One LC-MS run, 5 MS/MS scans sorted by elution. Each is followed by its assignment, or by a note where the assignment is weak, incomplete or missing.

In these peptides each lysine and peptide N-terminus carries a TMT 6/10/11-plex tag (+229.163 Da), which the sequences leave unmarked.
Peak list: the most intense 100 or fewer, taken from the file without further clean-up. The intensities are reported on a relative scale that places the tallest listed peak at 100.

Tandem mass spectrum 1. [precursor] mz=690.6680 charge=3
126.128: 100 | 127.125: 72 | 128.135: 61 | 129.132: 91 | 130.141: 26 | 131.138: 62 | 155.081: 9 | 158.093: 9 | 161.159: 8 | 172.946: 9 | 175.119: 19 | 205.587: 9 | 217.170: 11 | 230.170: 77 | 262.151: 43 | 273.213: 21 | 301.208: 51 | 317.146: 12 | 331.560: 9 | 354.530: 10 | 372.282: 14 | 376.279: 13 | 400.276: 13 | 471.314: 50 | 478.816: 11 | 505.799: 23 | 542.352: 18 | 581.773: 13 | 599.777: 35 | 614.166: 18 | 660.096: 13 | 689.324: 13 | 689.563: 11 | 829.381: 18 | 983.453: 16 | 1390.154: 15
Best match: AVAASSSRPSSAGGPS[Phospho]ESR (possible, 55%); or AVAASSSRPSS[Phospho]AGGPSESR (unlikely, 20%); or AVAASSSRPSSAGGPSES[Phospho]R (unlikely, 5%); or something else (unlikely, 20%)
These differ only in where the modification sits.
Measured neutral mass: 2068.982 Da
Fragment matches (first sequence): reporter ion at 126.13, reporter ion at 127.13, reporter ion at 128.14, reporter ion at 129.13, reporter ion at 130.14, reporter ion at 131.14, internal-GP at 155.08, y1-NH3 at 158.09, y1 at 175.12, cleaved tag at 230.17, y2 at 262.15, a1 at 273.21, b1 at 301.21, internal-AASS at 317.15, a2 at 372.28, b2 at 400.28, b3 at 471.31, b4 at 542.35, y9-H3PO4 at 829.38

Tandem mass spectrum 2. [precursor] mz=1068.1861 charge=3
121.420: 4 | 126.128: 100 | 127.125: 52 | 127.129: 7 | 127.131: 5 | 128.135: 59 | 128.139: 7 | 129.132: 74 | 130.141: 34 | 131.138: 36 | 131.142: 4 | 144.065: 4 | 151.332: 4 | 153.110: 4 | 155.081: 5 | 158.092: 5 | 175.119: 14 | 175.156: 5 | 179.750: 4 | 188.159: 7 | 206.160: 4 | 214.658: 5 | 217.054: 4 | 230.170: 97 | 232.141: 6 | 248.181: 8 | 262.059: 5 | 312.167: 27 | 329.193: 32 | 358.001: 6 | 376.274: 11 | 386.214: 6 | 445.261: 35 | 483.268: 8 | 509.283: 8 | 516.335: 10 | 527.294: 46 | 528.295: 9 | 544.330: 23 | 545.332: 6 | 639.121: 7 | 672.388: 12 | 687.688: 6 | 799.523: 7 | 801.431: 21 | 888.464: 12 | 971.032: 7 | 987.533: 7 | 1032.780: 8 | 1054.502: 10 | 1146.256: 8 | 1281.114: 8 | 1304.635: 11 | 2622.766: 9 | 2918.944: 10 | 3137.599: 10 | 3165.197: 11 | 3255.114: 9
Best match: SQVQESVSNDTM[Oxidation]VKPDSSTT[Phospho]PTPGR (unlikely, 35%); or SQVQESVSNDTM[Oxidation]VKPDS[Phospho]STTPTPGR (unlikely, 15%); or SQVQESVSNDTM[Oxidation]VKPDSS[Phospho]TTPTPGR (unlikely, 15%); or SQVQESVS[Phospho]NDTM[Oxidation]VKPDSSTTPTPGR (unlikely, 10%); or something else (unlikely, 25%)
These differ only in where the modification sits.
Measured neutral mass: 3201.536 Da
Fragment matches (first sequence): reporter ion at 126.13, reporter ion at 127.13, reporter ion at 127.13, reporter ion at 127.13, reporter ion at 128.14, reporter ion at 128.14, reporter ion at 129.13, reporter ion at 130.14, reporter ion at 131.14, reporter ion at 131.14, internal-PG at 155.08, y1-NH3 at 158.09, y1 at 175.12, cleaved tag at 230.17, y2 at 232.14, y3-NH3 at 312.17, y3 at 329.19, b2 at 445.26, y5-H2O at 509.28, a3 at 516.34, y5 at 527.29, y5 isotope at 528.30, b3 at 544.33, b3 isotope at 545.33, b4 at 672.39, b5 at 801.43, b6 at 888.46, b7 at 987.53, y22-H3PO4(2+) at 1281.11

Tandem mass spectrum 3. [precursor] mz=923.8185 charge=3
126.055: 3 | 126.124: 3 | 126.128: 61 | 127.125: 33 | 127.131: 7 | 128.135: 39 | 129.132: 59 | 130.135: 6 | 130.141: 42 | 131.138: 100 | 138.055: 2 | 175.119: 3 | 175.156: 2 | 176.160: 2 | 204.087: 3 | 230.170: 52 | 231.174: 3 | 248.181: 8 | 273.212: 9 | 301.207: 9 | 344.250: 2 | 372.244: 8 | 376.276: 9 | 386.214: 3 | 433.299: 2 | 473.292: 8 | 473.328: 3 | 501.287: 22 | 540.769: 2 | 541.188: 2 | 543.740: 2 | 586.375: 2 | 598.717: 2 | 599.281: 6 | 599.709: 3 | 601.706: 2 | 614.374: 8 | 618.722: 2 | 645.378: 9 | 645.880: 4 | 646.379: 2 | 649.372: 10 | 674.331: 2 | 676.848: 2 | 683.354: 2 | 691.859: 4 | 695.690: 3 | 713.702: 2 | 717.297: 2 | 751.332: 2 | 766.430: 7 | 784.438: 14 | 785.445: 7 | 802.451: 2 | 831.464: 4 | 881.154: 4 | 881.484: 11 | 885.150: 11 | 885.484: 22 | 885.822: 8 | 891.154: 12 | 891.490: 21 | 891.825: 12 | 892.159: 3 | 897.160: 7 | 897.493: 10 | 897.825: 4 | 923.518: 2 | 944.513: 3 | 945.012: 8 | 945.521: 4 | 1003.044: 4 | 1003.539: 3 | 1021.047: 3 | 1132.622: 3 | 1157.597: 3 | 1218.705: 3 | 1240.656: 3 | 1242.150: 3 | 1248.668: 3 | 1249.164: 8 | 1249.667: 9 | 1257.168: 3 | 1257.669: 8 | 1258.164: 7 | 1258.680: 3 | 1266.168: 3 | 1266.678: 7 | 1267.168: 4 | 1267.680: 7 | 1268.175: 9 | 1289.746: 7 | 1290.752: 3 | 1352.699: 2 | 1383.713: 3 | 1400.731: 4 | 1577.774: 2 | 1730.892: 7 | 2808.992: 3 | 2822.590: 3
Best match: AAEIST[Phospho]PERTDAPKDESGK (likely, 75%); or AAEIS[Phospho]TPERTDAPKDESGK (unlikely, 25%)
These differ only in where the modification sits.
Measured neutral mass: 2768.434 Da
Fragment matches (first sequence): reporter ion at 126.12, reporter ion at 126.13, reporter ion at 127.13, reporter ion at 127.13, reporter ion at 128.14, reporter ion at 129.13, reporter ion at 130.14, reporter ion at 130.14, reporter ion at 131.14, cleaved tag at 230.17, cleaved tag isotope at 231.17, a1 at 273.21, b1 at 301.21, a2 at 344.25, b2 at 372.24, y1 at 376.28, y2 at 433.30, a3 at 473.29, b3 at 501.29, a4 at 586.38, internal-PERTD at 599.28, b4 at 614.37, y8(2+) at 645.38, y8(2+) isotope at 645.88, y8(2+) 2nd isotope at 646.38, y4 at 649.37, b10-H2O(2+) at 674.33, b11-H3PO4(2+) at 691.86, b6-H3PO4 at 784.44, b6-H3PO4 isotope at 785.45, y11(2+) at 831.46, parent-H3PO4(3+) at 891.15, parent-H3PO4(3+) isotope at 891.49, parent-H3PO4(3+) 2nd isotope at 891.83, parent-H3PO4(3+) 3rd isotope at 892.16, y13(2+) at 944.51, y7 at 1218.71, b10-H3PO4 at 1267.68, y8 at 1289.75, y8 isotope at 1290.75

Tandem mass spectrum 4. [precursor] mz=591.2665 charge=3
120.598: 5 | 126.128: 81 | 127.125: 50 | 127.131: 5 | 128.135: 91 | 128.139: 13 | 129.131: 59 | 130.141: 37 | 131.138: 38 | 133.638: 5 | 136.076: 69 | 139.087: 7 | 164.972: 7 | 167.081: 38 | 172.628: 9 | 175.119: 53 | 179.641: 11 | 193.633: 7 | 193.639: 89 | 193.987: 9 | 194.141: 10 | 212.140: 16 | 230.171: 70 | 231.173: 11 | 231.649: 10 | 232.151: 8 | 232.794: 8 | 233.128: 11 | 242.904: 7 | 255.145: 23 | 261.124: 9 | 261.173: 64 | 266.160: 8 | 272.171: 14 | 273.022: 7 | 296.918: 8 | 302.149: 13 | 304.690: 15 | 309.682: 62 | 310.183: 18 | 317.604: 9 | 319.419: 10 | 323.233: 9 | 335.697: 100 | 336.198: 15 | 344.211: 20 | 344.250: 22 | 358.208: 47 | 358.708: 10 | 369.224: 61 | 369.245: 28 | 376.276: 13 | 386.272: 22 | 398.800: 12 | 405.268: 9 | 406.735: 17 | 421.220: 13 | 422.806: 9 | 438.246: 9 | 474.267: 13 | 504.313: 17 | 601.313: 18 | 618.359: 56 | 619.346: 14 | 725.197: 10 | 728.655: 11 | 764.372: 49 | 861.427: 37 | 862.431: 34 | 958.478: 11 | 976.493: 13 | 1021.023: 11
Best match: RYS[Phospho]PPYYS[Phospho]PPR (confident, 98%)
Measured neutral mass: 1770.778 Da
Order not shown by the fragments: Y2-S8
Fragment matches: reporter ion at 126.13, reporter ion at 127.13, reporter ion at 127.13, reporter ion at 128.14, reporter ion at 128.14, reporter ion at 129.13, reporter ion at 130.14, reporter ion at 131.14, imm. Y at 136.08, y1 at 175.12, b1(2+) at 193.64, b1(2+) isotope at 194.14, cleaved tag at 230.17, cleaved tag isotope at 231.17, internal-PY-CO at 233.13, y2-NH3 at 255.15, internal-PY at 261.12, y2 at 272.17, b3-H3PO4(2+) at 309.68, b3-H3PO4(2+) isotope at 310.18, b4-H3PO4(2+) at 358.21, b4-H3PO4(2+) isotope at 358.71, y3 at 369.22, b1 at 386.27, b5-H3PO4(2+) at 406.74, y4-H3PO4 at 438.25, y5-H3PO4 at 601.31, b3-H3PO4 at 618.36, y6-H3PO4 at 764.37, y7-H3PO4 at 861.43, y7-H3PO4 isotope at 862.43, y8-H3PO4 at 958.48

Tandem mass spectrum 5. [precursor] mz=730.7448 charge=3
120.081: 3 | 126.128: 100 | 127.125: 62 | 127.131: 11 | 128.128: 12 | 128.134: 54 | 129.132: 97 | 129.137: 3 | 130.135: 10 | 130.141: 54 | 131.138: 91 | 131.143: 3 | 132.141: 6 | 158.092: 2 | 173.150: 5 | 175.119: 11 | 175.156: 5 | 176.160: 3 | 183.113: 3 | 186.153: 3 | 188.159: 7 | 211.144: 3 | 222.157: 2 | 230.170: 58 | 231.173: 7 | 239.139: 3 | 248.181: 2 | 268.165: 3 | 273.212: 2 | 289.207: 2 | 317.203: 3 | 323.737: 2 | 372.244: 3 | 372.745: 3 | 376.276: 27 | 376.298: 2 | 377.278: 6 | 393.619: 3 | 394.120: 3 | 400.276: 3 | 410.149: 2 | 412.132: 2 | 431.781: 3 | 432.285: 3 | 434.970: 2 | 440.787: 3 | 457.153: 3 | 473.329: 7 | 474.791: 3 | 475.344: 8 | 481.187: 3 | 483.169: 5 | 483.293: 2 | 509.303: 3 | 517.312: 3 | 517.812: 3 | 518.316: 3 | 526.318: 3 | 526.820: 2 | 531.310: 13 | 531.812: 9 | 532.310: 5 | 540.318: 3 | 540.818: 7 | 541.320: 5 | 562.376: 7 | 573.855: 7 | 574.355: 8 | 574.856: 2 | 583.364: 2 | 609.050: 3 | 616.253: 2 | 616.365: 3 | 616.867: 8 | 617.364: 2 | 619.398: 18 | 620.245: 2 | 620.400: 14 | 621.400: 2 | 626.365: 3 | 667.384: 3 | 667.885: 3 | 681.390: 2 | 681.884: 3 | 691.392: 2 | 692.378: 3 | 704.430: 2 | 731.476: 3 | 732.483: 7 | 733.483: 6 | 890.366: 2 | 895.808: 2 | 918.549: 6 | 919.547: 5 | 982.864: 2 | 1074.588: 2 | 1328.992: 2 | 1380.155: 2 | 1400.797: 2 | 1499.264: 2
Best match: SKS[Phospho]FGNLGEIGSVK (probable, 95%)
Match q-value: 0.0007
Measured neutral mass: 2189.213 Da
Order not shown by the fragments: K2-L7, G8-E9
Fragment matches: imm. F at 120.08, reporter ion at 126.13, reporter ion at 127.13, reporter ion at 127.13, reporter ion at 128.13, reporter ion at 128.13, reporter ion at 129.13, reporter ion at 129.14, reporter ion at 130.14, reporter ion at 130.14, reporter ion at 131.14, reporter ion at 131.14, reporter ion isotope at 132.14, cleaved tag at 230.17, cleaved tag isotope at 231.17, a1 at 289.21, b1 at 317.20, b3-H3PO4(2+) at 372.24, b3-H3PO4(2+) isotope at 372.75, y1 at 376.28, y1 isotope at 377.28, y2 at 475.34, b6-H3PO4(2+) at 531.31, b6-H3PO4(2+) isotope at 531.81, b6-H3PO4(2+) 2nd isotope at 532.31, y3 at 562.38, b8-H3PO4(2+) at 616.37, y4 at 619.40, y4 isotope at 620.40, y4 2nd isotope at 621.40, y5 at 732.48, y5 isotope at 733.48, y7 at 918.55, y7 isotope at 919.55

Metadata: Taxon: Arabidopsis thaliana. Experimental condition: material: leaf thylakoid membrane; extract: phosphopeptides (Fe3+-NTA IMAC enrichment); fraction: 03. The digestion used trypsin. Spectra from Q Exactive.